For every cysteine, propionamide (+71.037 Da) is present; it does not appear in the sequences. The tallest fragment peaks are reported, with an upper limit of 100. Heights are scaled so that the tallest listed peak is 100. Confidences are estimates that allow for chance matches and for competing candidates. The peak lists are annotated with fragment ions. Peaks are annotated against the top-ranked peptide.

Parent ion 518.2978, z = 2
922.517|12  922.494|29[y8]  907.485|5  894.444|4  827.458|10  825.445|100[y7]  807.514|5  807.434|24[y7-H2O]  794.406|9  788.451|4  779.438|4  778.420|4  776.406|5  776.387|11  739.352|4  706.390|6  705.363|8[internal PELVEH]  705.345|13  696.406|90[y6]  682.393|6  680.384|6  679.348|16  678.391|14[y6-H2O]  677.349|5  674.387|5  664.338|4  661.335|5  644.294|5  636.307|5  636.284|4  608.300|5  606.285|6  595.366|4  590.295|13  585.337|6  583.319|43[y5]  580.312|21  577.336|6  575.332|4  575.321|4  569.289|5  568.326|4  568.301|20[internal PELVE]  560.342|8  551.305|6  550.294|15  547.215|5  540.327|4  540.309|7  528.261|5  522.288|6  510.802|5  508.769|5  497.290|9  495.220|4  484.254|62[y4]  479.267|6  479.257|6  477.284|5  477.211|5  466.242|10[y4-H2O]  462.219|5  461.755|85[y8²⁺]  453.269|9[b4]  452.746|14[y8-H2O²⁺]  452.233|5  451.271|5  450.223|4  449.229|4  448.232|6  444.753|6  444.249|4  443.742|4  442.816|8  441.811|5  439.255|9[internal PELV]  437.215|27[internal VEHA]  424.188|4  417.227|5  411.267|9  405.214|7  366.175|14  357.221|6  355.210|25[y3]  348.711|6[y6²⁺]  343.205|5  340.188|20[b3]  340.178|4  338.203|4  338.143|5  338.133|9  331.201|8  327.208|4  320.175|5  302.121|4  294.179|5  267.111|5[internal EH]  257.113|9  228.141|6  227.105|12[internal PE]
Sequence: LPELVEHAK - 99%
Theoretical neutral mass: 1034.5760 Da
Mass error: +4.8 ppm
Explained intensity: 55%
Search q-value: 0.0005
From protein: Methylmalonate-semialdehyde/malonate-semialdehyde dehydrogenase [acylating], mitochondrial (ALDH6A1, Q02252)
Organism: Homo sapiens
Specificity: one end was not made by the enzyme
Order taken from the database: H7-K9

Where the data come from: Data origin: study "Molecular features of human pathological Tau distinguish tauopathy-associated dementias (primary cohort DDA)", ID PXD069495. Source species: Homo sapiens. The sample: material: cerebral cortex; clinical group: chronic traumatic encephalopathy; extract: sarkosyl-insoluble fraction. The digestion used trypsin. Mass spectrometer: timsTOF Pro.